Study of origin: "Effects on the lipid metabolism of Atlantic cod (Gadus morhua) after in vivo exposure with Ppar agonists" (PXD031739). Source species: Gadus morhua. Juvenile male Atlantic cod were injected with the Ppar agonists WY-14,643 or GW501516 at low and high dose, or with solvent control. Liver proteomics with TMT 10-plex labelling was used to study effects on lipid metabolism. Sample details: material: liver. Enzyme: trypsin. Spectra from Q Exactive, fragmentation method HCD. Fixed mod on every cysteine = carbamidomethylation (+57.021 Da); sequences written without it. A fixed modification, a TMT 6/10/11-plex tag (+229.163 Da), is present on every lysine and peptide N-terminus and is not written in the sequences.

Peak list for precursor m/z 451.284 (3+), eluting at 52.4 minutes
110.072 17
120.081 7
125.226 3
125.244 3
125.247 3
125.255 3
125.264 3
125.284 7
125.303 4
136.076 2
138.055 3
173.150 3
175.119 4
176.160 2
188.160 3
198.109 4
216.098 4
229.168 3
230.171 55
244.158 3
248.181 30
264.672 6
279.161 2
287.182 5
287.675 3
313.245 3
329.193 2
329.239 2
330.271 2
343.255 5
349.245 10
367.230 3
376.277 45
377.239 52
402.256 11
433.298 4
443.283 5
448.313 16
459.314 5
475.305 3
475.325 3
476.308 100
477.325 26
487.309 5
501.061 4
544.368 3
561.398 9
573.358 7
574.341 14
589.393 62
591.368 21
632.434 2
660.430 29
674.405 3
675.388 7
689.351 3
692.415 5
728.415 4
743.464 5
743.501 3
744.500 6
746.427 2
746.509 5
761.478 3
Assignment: FVIATNTK (very high, 99%)
PTMs: only the fixed ones
Molecular formula: C57[13C]8H108N12[15N]2O16
Monoisotopic mass: 1350.8277 Da
Share of listed intensity explained: 73%
Backbone bonds with an ion: 7 of 7
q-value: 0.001
Source protein: Large ribosomal subunit protein eL6 (rpl6, A0A8C4ZEL1)
Location: 166-173
Organism: Gadus morhua
Precursor neutral mass: 1350.830 Da
Ion assignments:
110.072 17 unassigned
120.081 7 imm(F)
125.226 3 unassigned
125.244 3 unassigned
125.247 3 unassigned
125.255 3 unassigned
125.264 3 unassigned
125.284 7 unassigned
125.303 4 unassigned
136.076 2 unassigned
138.055 3 unassigned
173.150 3 unassigned
175.119 4 unassigned
176.160 2 unassigned
188.160 3 unassigned
198.109 4 unassigned
216.098 4 internal TN
229.168 3 unassigned
230.171 55 whole tag
244.158 3 unassigned
248.181 30 unassigned
264.672 6 unassigned
279.161 2 unassigned
287.182 5 y(3)-H2O(2+)
287.675 3 y(3)-NH3(2+)
313.245 3 unassigned
329.193 2 unassigned
329.239 2 unassigned
330.271 2 unassigned
343.255 5 unassigned
349.245 10 a(1)
367.230 3 unassigned
376.277 45 y(1)
377.239 52 b(1)
402.256 11 unassigned
433.298 4 unassigned
443.283 5 unassigned
448.313 16 a(2)
459.314 5 y(2)-H2O
475.305 3 unassigned
475.325 3 unassigned
476.308 100 b(2)
477.325 26 y(2)
487.309 5 unassigned
501.061 4 unassigned
544.368 3 unassigned
561.398 9 a(3)
573.358 7 y(3)-H2O
574.341 14 y(3)-NH3
589.393 62 b(3)
591.368 21 y(3)
632.434 2 a(4)
660.430 29 b(4)
674.405 3 y(4)-H2O
675.388 7 y(4)-NH3
689.351 3 unassigned
692.415 5 y(4)
728.415 4 unassigned
743.464 5 b(5)-H2O
743.501 3 unassigned
744.500 6 unassigned
746.427 2 y(5)-NH3
746.509 5 unassigned
761.478 3 b(5)